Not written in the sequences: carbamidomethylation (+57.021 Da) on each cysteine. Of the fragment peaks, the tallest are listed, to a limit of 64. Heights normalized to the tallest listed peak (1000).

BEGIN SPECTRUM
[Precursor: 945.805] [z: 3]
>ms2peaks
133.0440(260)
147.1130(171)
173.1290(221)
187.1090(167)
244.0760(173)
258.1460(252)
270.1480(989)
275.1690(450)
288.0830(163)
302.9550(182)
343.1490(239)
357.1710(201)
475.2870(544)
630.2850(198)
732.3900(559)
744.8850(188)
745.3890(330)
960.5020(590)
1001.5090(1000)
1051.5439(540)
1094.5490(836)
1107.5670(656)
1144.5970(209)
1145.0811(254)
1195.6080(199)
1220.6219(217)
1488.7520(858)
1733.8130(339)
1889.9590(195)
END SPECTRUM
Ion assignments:
| m/z | ion |
|---|---|
| 133.0440 | immonium C(cam) |
| 147.1130 | y1 |
| 187.1090 | internal VS |
| 258.1460 | y2-NH3 |
| 270.1480 | b3-H2O |
| 275.1690 | y2 |
| 475.2870 | y4 |
| 630.2850 | b6-H2O |
| 732.3900 | y6 |
| 744.8850 | y12²⁺ |
| 745.3890 | y12²⁺ M+1 |
| 960.5020 | y8 |
| 1001.5090 | y17²⁺ |
| 1094.5490 | y19²⁺ |
| 1107.5670 | y9 |
| 1488.7520 | y12 |
Peptide: SSLCTVSVLGVDEPFHFLDQESIQK [90%]
Modifications: only the fixed ones; Explained intensity: 72%; Backbone bonds with an ion: 9 of 24

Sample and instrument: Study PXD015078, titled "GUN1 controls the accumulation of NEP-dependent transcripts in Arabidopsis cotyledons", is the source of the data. Source organism: Arabidopsis thaliana. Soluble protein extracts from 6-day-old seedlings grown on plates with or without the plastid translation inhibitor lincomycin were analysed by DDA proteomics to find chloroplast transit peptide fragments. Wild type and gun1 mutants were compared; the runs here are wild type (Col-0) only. Experimental condition: strain: Col-0; genotype: wild type; material: seedlings (cotyledons); treatment: lincomycin; time: 6 days after sowing; extract: soluble protein fraction. Enzyme used for proteolysis: trypsin. Measured on Q Exactive.